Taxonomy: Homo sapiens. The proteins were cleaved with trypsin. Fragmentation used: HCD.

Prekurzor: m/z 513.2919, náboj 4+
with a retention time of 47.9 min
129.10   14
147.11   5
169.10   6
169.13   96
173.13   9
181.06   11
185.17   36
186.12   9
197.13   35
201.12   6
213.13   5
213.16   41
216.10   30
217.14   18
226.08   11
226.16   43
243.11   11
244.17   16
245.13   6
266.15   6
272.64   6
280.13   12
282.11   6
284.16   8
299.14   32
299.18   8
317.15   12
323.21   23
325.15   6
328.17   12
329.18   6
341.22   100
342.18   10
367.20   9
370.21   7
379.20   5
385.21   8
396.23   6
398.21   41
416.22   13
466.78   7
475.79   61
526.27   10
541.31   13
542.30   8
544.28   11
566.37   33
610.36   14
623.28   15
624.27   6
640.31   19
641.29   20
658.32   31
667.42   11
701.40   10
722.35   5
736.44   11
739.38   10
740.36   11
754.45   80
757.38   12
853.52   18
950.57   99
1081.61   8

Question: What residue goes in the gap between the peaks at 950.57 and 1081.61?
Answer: The gap is 131.04, which matches methionine (M), residue mass 131.04.

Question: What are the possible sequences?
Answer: SQTVQNVVLMPVSTPKPPK
Confidence: confident, 99%

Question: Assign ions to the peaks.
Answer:
y3	341.22
y9	950.57
internal PV-CO	169.13
y7	754.45
y9++	475.79
y2-H2O	226.16
internal VL	213.16
b4-H2O	398.21
internal VL-CO	185.17
internal PV	197.13
y5	566.37
b3-H2O	299.14
b6	658.32
b2	216.10
y3-H2O	323.21
b6-NH3	641.29
b6-H2O	640.31
internal LM-CO	217.14
y8	853.52
y2	244.17
y1-H2O	129.10
internal PVSTPK	610.36
b4	416.22
y10++	541.31
internal MPV	328.17
b7	757.38
b3	317.15
y6	667.42
y7-H2O	736.44
internal QN	243.11
b5	544.28
b7-NH3	740.36
internal VQN	342.18
b5-H2O	526.27
b7-H2O	739.38
internal TV-CO	173.13
y10	1081.61
internal PVS	284.16
internal PVST	385.21
y9-H2O++	466.78
internal QTV	329.18
internal TV	201.12
internal PVS-H2O	266.15
internal LM	245.13
y1	147.11

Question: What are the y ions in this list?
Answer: y1, y2, y3, y5, y6, y7, y8, y9 and y10.

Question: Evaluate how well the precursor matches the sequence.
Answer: Calculation gives m/z 513.2896, hence an error of +4.5 ppm.

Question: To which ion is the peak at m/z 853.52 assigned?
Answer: The m/z 853.52 peak is y8, meaning the last 8 residues (VSTPKPPK), charge 1+.

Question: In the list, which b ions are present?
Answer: b2, b3, b4, b5, b6 and b7.